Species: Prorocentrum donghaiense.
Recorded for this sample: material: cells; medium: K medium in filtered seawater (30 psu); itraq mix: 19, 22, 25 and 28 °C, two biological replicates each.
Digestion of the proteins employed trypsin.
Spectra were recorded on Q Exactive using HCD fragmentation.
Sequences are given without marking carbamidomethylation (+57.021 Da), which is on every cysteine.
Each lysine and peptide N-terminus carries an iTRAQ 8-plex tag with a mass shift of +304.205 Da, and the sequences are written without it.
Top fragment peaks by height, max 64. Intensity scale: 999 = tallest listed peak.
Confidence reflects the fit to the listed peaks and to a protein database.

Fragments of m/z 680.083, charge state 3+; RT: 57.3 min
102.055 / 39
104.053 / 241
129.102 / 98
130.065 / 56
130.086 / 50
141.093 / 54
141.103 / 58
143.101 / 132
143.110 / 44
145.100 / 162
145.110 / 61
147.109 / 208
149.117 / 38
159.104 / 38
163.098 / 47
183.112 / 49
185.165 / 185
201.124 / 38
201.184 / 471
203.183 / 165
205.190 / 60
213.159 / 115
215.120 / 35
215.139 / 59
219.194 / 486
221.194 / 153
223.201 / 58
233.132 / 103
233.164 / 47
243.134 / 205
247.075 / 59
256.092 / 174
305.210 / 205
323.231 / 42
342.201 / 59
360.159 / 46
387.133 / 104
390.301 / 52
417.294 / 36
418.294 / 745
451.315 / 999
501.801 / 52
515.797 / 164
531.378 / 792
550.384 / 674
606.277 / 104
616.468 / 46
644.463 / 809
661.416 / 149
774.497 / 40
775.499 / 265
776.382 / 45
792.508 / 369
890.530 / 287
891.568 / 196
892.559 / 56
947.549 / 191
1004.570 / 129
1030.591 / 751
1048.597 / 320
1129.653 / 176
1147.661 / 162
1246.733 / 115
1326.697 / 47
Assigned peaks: 451.315 (y1+), 550.384 (y2+), 792.508 (y4+), 418.294 (b1+), 531.378 (b2+), 644.463 (b3+), 775.499 (b4+), 890.530 (b5+), 947.549 (b6+), 1048.597 (b7+), 1147.661 (b8+), 1246.733 (b9+), 661.416 (y3-H2O+), 774.497 (y4-H2O+), 1030.591 (b7-H2O+), 1129.653 (b8-H2O+), 390.301 (a1+), 616.468 (a3+), 183.112 (TV-H2O internal), 185.165 (VL-CO internal), 201.124 (TV internal), 213.159 (VL internal), 215.139 (LE-CO internal), 243.134 (LE internal), 247.075 (MD internal), 342.201 (VLE internal), 360.159 (IMD internal), 102.055 (imm(E)), 104.053 (imm(M)), 305.210 (whole tag)
Assignment: ILIMDGTVVLEVK
Probability: 0.99
Calculated monoisotopic mass: 2037.2369 Da
Neutral mass: 2037.227 Da